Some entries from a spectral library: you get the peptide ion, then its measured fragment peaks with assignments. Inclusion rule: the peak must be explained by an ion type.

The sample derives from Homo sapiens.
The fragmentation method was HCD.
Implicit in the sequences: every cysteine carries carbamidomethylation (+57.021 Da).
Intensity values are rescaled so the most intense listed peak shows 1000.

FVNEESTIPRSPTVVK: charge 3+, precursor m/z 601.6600
120.08: 1000 <F immonium>;
129.10: 214 <y_1-H2O>;
130.09: 113 <y_1-NH3>;
147.11: 197 <y_1>;
173.13: 18 <y_3²⁺>;
183.15: 44 <int. IP-CO>;
201.12: 32 <int. TV>;
211.14: 16 <int. IP>;
216.10: 61 <int. NE-CO>;
219.15: 688 <a_2>;
226.08: 34 <int. NE-H2O>;
228.17: 16 <y_2-H2O>;
244.09: 82 <int. NE>;
246.18: 139 <y_2>;
247.14: 153 <b_2>;
373.13: 65 <int. NEE>;
442.27: 17 <y_8²⁺>;
539.29: 18 <int. PRSPT>;
549.34: 27 <y_10²⁺>;
592.85: 88 <y_11²⁺>;
648.37: 29 <y_12-H2O²⁺>;
657.38: 83 <y_12²⁺>;
721.90: 56 <y_13²⁺>;
722.40: 64 <y_13²⁺ M+1>;
778.92: 352 <y_14²⁺>;
828.46: 37 <y_15²⁺>;
883.54: 151 <y_8>;
1184.70: 42 <y_11>
Est. probability: 0.99

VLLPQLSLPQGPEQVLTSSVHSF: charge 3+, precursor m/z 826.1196
110.07: 169 <H immonium>;
185.16: 394 <a_2>;
213.16: 808 <b_2>;
225.10: 162 <int. HS>;
226.12: 952 <int. PQ>;
227.10: 136 <int. PE>;
237.13: 107 <int. VH>;
253.12: 120 <y_2>;
283.14: 112 <int. PQG>;
284.12: 124 <int. GPE>;
324.17: 106 <int. SVH>;
326.24: 232 <b_3>;
339.20: 706 <int. LPQ>;
355.16: 279 <int. PEQ>;
372.17: 275 <y_3-H2O>;
390.18: 732 <y_3>;
411.20: 147 <int. SSVH>;
412.18: 205 <int. QGPE>;
426.24: 182 <int. PQLS>;
489.25: 158 <y_4>;
509.24: 174 <int. PQGPE>;
539.32: 414 <int. PQLSL>;
551.36: 147 <b_5>;
576.28: 417 <y_5>;
637.29: 565 <int. PQGPEQ>;
645.30: 97 <y_6-H2O>;
663.31: 583 <y_6>;
664.44: 307 <b_6>;
665.84: 115 <y_12²⁺>;
733.47: 202 <b_7-H2O>;
751.48: 309 <b_7>;
764.35: 822 <y_7>;
797.90: 110 <y_15-H2O²⁺>;
798.40: 182 <y_15-NH3²⁺>;
806.90: 651 <y_15²⁺>;
846.55: 233 <b_8-H2O>;
859.43: 168 <y_8-H2O>;
863.44: 112 <y_16²⁺>;
864.56: 490 <b_8>;
877.44: 1000 <y_8>;
976.51: 219 <y_9>;
1076.06: 96 <y_20²⁺>
Est. probability: 0.99